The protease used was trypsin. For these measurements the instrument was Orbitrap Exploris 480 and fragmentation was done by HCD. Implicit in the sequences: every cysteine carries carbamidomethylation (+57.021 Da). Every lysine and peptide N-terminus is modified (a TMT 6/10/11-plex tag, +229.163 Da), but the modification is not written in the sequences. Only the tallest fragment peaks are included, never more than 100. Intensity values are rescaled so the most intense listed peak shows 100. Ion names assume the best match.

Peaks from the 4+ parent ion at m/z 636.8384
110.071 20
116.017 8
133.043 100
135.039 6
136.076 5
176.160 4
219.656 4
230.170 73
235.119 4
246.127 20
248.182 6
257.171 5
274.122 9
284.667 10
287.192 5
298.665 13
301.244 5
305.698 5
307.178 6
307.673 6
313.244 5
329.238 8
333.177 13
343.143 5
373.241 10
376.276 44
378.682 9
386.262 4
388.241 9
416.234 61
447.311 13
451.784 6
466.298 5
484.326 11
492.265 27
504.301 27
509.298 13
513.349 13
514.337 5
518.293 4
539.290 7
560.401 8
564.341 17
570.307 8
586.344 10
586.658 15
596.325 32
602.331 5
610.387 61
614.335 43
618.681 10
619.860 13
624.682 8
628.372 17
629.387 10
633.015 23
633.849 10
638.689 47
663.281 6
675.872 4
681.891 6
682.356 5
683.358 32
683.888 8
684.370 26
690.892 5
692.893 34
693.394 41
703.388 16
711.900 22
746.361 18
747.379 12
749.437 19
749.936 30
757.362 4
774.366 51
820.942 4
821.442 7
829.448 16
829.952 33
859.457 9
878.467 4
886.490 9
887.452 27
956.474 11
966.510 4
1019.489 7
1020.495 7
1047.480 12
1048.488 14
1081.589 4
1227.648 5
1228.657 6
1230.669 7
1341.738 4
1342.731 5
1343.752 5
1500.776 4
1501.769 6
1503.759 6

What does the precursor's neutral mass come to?
The value is 2543.324 Da, the product of (m/z − 1.00728) and 4.

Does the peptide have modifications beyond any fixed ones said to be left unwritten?
No.

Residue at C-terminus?
K = lysine.

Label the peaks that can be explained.
376.276 is y1+ | 257.171 is y2++ | 610.387 is y3+ | 305.698 is y3++ | 484.326 is y4++ | 564.341 is y5++ | 628.372 is y6++ | 692.893 is y7++ | 749.437 is y8++ | 829.448 is y9++ | 287.192 is b1+ | 416.234 is b2+ | 614.335 is b4+ | 774.366 is b5+ | 887.452 is b6+ | 1047.480 is b7+ | 619.860 is y6-NH3++ | 683.888 is y7-H2O++ | 820.942 is y9-NH3++ | 596.325 is b4-H2O+ | 388.241 is a2+ | 586.344 is a4+ | 859.457 is a6+ | 1019.489 is a7+ | 110.071 is imm. H | 133.043 is imm. C(cam) | 230.170 is intact tag | 693.394 is y7++ isotope | 749.936 is y8++ isotope | 821.442 is y9-NH3++ isotope | 1020.495 is a7+ isotope | 1048.488 is b7+ isotope

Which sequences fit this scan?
{"GEPTCLCIEQCKPHK": "99%"}

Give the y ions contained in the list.
y1, y2, y3, y4, y5, y6, y7, y8 and y9.

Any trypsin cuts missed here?
No, none.

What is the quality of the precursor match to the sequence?
The m/z calculates to 636.8390, so the error is -0.9 ppm.

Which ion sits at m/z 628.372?
mz=628.372; ion=y6++; description=the last 6 residues (QCKPHK), charge 2+